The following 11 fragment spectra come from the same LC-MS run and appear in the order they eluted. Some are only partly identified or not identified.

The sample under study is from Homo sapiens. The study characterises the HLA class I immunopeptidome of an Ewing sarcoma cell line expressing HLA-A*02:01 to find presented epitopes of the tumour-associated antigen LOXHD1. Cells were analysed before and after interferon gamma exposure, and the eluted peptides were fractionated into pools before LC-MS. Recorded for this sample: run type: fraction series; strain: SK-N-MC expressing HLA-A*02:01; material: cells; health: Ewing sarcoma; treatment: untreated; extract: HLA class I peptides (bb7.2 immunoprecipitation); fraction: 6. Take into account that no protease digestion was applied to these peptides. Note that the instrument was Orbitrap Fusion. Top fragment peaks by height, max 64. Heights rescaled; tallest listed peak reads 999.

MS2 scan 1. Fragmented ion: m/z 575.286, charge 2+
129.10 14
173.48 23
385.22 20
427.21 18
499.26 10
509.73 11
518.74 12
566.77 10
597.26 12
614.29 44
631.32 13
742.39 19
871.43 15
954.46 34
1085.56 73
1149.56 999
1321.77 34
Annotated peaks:
b3 385.22
b7-H2O²⁺ 427.21
b4 499.26
b8²⁺ 509.73
precursor-NH3²⁺ 566.77
b5-NH3 597.26
b5 614.29
b6 742.39
b7 871.43
b8-CH4SO 954.46
precursor 1149.56
Suggested sequence: RLDNDKEM[+15.9949]L
How sure: 90%
Close rivals: -
Formula: C46H80N14O18S
Calculated mass: 1148.5496 Da
Cleavages seen: 6 of 8
Species: Homo sapiens
Observed mass: 1148.557 Da

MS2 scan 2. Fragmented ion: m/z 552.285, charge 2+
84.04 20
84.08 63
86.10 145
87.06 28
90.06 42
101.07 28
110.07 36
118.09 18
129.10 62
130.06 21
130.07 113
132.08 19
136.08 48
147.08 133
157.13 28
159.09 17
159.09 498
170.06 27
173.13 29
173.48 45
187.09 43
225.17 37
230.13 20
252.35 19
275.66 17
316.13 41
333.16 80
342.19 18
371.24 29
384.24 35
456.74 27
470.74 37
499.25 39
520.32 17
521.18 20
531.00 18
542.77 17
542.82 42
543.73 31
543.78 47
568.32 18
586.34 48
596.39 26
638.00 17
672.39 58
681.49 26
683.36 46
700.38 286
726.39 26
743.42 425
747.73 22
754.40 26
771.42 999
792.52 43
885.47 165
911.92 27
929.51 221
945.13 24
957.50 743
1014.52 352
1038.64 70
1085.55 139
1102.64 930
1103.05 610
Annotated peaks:
immonium L/I 86.10
immonium N 87.06
y1 90.06
y2 147.08
immonium W 159.09
y3 333.16
b3 384.24
b8-NH3²⁺ 470.74
b9-NH3²⁺ 499.25
precursor-NH3²⁺ 543.78
b5-H2O 568.32
b5 586.34
a6 672.39
b6-NH3 683.36
b6 700.38
a7 743.42
b7-NH3 754.40
b7 771.42
a8 929.51
b8 957.50
b9 1014.52
Suggested sequence: RLNTTNAWGA
How sure: 98%
Close rivals: -
Formula: C47H74N16O15
Calculated mass: 1102.5520 Da
Cleavages seen: 6 of 9
Species: Homo sapiens
Observed mass: 1102.555 Da

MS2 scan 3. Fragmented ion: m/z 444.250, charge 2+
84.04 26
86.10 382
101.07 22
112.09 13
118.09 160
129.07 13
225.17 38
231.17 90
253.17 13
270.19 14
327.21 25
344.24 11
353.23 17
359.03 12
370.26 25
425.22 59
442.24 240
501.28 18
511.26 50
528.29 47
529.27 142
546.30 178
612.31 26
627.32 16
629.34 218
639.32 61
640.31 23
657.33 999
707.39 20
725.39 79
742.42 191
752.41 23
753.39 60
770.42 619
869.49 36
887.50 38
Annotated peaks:
immonium L/I 86.10
immonium Q 101.07
immonium R-NH3 112.09
y1 118.09
y2 231.17
b2-NH3 253.17
b2 270.19
b3 327.21
b4-NH3 425.22
b4 442.24
a5 501.28
b5-H2O 511.26
b5 529.27
a6 629.34
b6-H2O 639.32
b6-NH3 640.31
b6 657.33
a7 742.42
b7-H2O 752.41
b7-NH3 753.39
b7 770.42
precursor 887.50
Suggested sequence: RLGDSQLV
How sure: 95%
Close rivals: -
Formula: C37H66N12O13
Calculated mass: 886.4872 Da
Cleavages seen: 6 of 7
Species: Homo sapiens
Observed mass: 886.485 Da

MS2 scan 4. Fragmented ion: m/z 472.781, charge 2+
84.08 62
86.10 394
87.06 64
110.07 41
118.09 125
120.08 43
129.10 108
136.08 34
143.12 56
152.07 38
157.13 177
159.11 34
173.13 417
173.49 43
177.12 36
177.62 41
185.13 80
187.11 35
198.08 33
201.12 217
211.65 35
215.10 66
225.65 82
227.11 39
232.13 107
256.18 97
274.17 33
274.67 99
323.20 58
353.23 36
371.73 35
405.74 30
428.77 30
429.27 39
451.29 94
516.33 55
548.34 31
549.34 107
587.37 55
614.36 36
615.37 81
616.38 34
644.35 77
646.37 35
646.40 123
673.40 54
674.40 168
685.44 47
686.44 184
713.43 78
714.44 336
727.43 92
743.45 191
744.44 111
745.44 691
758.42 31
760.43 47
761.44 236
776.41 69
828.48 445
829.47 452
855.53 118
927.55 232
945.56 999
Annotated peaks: nothing assigned
Suggested sequence: unassigned
Observed mass: 943.547 Da

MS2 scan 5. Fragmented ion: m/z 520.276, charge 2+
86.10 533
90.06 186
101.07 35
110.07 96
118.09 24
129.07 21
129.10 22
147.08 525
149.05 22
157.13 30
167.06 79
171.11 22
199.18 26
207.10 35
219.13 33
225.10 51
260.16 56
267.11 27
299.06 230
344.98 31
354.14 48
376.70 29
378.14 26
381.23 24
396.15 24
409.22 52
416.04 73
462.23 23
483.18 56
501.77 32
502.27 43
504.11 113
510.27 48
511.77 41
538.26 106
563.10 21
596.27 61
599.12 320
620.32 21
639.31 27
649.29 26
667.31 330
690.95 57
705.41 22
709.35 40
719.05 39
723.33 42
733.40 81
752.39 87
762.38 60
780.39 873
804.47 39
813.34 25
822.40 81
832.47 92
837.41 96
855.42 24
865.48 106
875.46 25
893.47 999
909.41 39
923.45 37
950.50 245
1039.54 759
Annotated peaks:
immonium L/I 86.10
y1 90.06
immonium H 110.07
y2-H2O 129.07
y2 147.08
a2 157.13
int. IG 171.11
int. SH 225.10
y3 260.16
int. HE 267.11
int. SHE 354.14
int. HEE-H2O 378.14
a4 381.23
int. HEE 396.15
b4 409.22
int. SHEE 483.18
a5 510.27
precursor-NH3²⁺ 511.77
b5 538.26
a6 639.31
b6-H2O 649.29
b6 667.31
a7 752.39
b7-H2O 762.38
b7 780.39
y8-H2O 837.41
y8 855.42
a8 865.48
b8-H2O 875.46
b8 893.47
b9 950.50
precursor 1039.54
Suggested sequence: ALSHEELIGA
How sure: 98%
Close rivals: -
Formula: C45H74N12O16
Calculated mass: 1038.5346 Da
Cleavages seen: 7 of 9
Species: Homo sapiens
Observed mass: 1038.537 Da

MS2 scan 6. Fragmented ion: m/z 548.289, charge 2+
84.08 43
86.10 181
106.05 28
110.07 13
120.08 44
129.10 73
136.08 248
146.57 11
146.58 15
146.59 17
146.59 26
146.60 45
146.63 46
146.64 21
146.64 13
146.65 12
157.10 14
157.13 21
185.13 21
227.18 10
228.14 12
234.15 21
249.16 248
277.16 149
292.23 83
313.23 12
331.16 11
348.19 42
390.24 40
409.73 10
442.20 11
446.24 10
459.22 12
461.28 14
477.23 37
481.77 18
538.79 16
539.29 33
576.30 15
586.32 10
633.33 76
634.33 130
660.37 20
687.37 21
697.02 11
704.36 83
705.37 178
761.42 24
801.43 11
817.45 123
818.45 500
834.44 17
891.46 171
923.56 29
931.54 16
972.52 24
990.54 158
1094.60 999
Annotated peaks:
immonium K-NH3 84.08
immonium L/I 86.10
y1 106.05
immonium F 120.08
b8²⁺ 446.24
precursor-H2O²⁺ 539.29
b5 586.32
b6 687.37
b7 834.44
b8 891.46
b9-H2O 972.52
b9 990.54
Suggested sequence: KLNTETFGVS
How sure: 85%
Close rivals: -
Formula: C48H78N12O17
Calculated mass: 1094.5608 Da
Cleavages seen: 5 of 9
Species: Homo sapiens
Observed mass: 1094.563 Da

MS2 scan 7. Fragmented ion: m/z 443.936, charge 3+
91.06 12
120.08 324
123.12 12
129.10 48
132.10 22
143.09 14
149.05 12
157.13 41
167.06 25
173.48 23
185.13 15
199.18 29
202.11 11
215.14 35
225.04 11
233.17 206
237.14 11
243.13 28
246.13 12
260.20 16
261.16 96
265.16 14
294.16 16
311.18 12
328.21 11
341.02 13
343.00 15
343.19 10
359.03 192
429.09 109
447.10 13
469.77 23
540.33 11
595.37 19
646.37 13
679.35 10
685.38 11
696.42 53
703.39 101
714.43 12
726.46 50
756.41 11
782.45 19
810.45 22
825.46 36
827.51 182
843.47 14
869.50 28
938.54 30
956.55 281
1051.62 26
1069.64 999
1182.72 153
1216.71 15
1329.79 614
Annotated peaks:
immonium F 120.08
y1 132.10
int. IE-CO 215.14
a2 233.17
int. IE 243.13
y2 260.20
b2 261.16
int. GPR 311.18
y9-H2O²⁺ 469.77
y7 726.46
y8 827.51
y9-H2O 938.54
y9 956.55
y10-H2O 1051.62
y10 1069.64
y11 1182.72
precursor 1329.79
Suggested sequence: FLIETGPRGVKL
How sure: 98%
Close rivals: -
Formula: C62H104N16O16
Calculated mass: 1328.7816 Da
Cleavages seen: 7 of 11
Species: Homo sapiens
Observed mass: 1328.786 Da

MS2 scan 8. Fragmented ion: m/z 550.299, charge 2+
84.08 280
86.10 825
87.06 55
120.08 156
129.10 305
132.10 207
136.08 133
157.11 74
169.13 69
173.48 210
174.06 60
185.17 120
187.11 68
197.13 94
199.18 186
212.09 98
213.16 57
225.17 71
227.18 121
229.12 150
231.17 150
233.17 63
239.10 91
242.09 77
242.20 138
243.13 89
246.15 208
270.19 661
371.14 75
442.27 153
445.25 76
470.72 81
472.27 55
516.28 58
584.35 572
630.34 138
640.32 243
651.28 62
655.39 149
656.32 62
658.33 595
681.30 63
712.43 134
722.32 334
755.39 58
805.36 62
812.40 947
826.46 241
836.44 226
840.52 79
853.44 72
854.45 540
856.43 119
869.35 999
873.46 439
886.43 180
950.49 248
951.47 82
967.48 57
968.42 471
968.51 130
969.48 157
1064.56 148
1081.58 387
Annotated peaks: nothing assigned
Suggested sequence: unknown
Observed mass: 1098.583 Da

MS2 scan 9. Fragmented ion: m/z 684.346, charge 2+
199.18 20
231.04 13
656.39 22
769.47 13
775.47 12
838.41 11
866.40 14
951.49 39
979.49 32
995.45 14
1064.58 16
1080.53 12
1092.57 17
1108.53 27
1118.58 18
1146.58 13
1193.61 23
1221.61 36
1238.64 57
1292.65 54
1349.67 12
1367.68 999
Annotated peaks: nothing assigned
Suggested sequence: no peptide assigned
Observed mass: 1366.677 Da

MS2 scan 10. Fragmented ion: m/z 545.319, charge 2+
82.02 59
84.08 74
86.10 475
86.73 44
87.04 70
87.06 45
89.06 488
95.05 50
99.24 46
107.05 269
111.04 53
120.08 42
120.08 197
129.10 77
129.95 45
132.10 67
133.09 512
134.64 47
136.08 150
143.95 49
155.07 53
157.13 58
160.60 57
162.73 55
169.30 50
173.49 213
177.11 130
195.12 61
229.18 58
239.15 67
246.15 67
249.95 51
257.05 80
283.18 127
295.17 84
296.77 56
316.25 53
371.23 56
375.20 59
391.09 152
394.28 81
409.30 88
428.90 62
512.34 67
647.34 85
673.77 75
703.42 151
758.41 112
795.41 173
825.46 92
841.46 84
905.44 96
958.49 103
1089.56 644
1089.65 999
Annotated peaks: nothing assigned
Suggested sequence: unknown
Observed mass: 1088.623 Da

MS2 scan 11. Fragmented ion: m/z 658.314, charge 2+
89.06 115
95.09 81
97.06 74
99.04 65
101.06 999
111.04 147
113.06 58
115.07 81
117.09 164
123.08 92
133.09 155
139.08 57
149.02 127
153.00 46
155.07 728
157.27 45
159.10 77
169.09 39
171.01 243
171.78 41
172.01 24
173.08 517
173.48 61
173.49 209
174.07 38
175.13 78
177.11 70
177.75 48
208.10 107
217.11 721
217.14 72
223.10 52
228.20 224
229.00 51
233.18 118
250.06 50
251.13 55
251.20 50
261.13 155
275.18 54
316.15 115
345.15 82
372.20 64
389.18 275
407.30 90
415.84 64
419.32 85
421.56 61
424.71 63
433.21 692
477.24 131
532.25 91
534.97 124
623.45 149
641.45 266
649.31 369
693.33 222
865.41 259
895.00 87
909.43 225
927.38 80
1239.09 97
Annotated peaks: nothing assigned
Suggested sequence: none found
Observed mass: 1314.613 Da